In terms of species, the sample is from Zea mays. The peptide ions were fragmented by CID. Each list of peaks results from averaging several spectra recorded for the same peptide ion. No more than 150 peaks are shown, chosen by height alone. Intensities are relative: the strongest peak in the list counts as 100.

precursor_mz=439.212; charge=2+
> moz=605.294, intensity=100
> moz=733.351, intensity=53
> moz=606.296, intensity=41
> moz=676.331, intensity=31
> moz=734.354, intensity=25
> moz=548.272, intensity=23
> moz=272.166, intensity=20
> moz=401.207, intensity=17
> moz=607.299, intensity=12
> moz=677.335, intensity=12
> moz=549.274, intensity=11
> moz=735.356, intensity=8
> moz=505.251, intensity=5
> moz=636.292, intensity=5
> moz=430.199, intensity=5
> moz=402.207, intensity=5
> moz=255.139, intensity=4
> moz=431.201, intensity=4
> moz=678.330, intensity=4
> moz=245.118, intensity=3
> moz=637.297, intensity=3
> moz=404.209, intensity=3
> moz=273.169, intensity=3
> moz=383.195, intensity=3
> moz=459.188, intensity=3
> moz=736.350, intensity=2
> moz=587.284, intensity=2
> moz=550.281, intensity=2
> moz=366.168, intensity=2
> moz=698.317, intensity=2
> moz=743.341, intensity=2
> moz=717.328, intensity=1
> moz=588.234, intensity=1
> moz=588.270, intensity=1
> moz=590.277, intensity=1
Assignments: y2-NH3 255.139; y2 272.166; y2 13C 273.169; y3-H2O 383.195; y3 401.207; y3 13C 402.207; parent-H2O²⁺ 430.199; b6-H2O 459.188; y4 548.272; y4 13C 549.274; y4 13C2 550.281; y5-H2O 587.284; b7-H2O 588.234; y5-NH3 588.270; y5 605.294; y5 13C 606.296; y5 13C2 607.299; y6 676.331; y6 13C 677.335; y6 13C2 678.330; y7 733.351; y7 13C 734.354; y7 13C2 735.356; y7 13C3 736.350
Peptide matches:
1. GSGAGFEPR (prob. 0.99)
Molecular formula: C37H56N12O13
Bonds covered: 6 of 8
Order not fixed by the main ion series: G1-S2, P8-R9